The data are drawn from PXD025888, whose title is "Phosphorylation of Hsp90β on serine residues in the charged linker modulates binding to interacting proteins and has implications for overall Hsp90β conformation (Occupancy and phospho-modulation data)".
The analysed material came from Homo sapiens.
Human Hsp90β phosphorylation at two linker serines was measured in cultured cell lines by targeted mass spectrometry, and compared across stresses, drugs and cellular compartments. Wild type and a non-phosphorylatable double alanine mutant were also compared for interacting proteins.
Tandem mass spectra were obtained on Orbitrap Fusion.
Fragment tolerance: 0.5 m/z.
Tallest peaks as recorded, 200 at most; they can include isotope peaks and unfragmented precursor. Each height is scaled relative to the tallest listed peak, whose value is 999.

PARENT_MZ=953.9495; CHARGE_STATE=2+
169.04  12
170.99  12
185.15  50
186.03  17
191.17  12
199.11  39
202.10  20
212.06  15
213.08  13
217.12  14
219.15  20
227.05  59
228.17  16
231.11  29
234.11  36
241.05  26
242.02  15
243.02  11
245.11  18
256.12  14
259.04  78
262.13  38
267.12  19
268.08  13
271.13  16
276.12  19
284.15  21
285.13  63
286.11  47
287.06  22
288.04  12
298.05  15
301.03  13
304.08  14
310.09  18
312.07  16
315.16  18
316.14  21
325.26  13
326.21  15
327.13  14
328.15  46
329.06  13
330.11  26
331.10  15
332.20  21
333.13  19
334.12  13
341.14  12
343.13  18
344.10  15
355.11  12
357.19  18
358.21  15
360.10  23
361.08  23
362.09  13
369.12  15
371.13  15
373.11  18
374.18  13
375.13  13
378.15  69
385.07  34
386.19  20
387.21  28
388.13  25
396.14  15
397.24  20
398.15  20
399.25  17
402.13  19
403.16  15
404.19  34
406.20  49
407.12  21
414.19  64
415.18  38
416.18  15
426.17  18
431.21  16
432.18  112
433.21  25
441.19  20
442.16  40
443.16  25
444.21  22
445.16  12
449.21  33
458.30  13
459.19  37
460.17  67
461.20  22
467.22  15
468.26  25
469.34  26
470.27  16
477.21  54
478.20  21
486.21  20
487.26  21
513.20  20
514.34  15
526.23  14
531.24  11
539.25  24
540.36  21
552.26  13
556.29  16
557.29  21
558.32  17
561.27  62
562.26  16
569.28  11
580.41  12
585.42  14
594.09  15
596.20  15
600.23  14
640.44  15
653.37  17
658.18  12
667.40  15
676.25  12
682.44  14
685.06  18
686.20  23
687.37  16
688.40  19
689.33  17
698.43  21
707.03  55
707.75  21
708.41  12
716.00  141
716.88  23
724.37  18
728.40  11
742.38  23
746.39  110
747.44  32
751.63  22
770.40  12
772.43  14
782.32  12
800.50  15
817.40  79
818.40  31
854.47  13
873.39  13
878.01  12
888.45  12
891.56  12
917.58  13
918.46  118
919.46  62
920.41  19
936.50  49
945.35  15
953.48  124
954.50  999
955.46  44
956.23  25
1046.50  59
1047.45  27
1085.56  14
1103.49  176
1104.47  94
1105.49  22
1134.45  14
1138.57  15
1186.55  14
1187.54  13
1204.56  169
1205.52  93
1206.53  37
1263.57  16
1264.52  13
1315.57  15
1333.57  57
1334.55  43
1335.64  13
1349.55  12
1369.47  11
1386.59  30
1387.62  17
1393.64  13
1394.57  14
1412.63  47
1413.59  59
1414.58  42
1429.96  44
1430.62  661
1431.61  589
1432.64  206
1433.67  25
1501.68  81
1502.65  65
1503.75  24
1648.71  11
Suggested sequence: GSNFAPETGQTAGQFQTR[+10.0083]
Reliability: 0.99
Other contenders: nothing close
Modifications: a heavy SILAC label on R18
Formula: C74[13C]6H121N21[15N]4O29
Precursor mass error: -0.0 ppm
Share of listed intensity explained: 47%
Species: Homo sapiens
Neutral mass: 1905.884 Da
Residues whose order the peaks leave open: G1-N3
Annotated peaks:
185.15,y1
231.11,a3
241.05,b3-H2O
259.04,b3
286.11,y2
378.15,a4
396.14,y3-H2O
406.20,b4
414.19,y3
449.21,a5
459.19,b5-H2O
460.17,b5-NH3
461.20,b5-NH3 M+1
477.21,b5
478.20,b5 M+1
556.29,b6-H2O
557.29,b6-NH3
561.27,y4
562.26,y4 M+1
686.20,b7-NH3
689.33,y5
707.03,y13-H2O 2+
716.00,y13 2+
746.39,y6
747.44,y6 M+1
817.40,y7
818.40,y7 M+1
918.46,y8
919.46,y8 M+1
1046.50,y9
1047.45,y9 M+1
1085.56,y10-H2O
1103.49,y10
1104.47,y10 M+1
1186.55,y11-H2O
1204.56,y11
1205.52,y11 M+1
1315.57,y12-H2O
1333.57,y12
1334.55,y12 M+1
1412.63,y13-H2O
1413.59,y13-NH3
1414.58,y13-NH3 M+1
1430.62,y13
1431.61,y13 M+1
1501.68,y14
1502.65,y14 M+1